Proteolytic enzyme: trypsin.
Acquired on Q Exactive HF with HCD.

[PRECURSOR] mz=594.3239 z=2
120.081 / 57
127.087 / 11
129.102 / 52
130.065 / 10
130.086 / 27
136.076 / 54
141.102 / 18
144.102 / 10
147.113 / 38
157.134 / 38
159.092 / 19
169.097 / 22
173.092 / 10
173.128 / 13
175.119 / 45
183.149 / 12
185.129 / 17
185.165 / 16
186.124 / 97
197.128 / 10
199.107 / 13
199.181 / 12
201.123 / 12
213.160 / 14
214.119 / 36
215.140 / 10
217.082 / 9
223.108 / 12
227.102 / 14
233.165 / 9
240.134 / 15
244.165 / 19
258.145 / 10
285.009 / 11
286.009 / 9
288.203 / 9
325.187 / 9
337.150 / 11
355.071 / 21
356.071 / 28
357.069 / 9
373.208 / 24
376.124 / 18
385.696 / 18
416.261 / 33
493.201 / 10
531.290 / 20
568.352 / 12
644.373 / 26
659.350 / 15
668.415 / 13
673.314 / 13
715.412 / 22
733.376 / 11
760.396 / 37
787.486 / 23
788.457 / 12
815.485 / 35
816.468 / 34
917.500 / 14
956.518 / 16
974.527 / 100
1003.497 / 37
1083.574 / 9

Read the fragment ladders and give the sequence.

Precursor: m/z 594.3239; charge: 2+; neutral mass: 1186.633 Da.

y ladder from the C-terminus, baseline water + proton = 19.018:
y1 175.119: +156.101 = R
y ion 416.261: +241.142 = maybe L/I + Q; order not shown
y ion 531.290: +115.029 = D
y ion 644.373: +113.083 = L/I
y ion 715.412: +71.039 = A
y ion 816.468: +101.056 = T
y ion 917.500: +101.032 = T
y ion 974.527: +57.027 = G
Step from the final y ion to the whole peptide (MH+): 213.11 = maybe G + R, or N + V; order not shown

b ions read from the N-terminal end; the starting point is a proton (1.007):
b2 214.119: +213.112 = maybe G + R, or N + V; order not shown
b ion 956.518: +742.399 = residues not identified by this step
Step from the last b ion to MH+ less water: 213.11 = maybe G + R, or N + V; order not shown

Joining the ladders at b 956.518 and y 416.261: 184.13 = maybe A + L/I; order not shown
Joining the ladders at b 956.518 and y 175.119: 57.01 = G

These steps get as far as {213.112}GTTALD{184.13}GR, leaving the gaps open. Mass does not tell L from I, so L stands for either.

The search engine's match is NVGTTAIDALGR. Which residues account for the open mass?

NV weighs 213.111, for the gap of 213.112.
AL weighs 184.121, for the gap of 184.13.
Total: 1186.631 Da calculated, 1186.633 Da from the precursor.

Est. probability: 99%
Fragment matches: 974.53 [y10], 186.12 [a2], 175.12 [y1], 214.12 [b2], 816.47 [y8], 416.26 [y4], 644.37 [y6], 715.41 [y7], 531.29 [y5], 956.52 [b10], 240.13 [int. VGT-H2O], 917.50 [y9], 258.15 [int. VGT]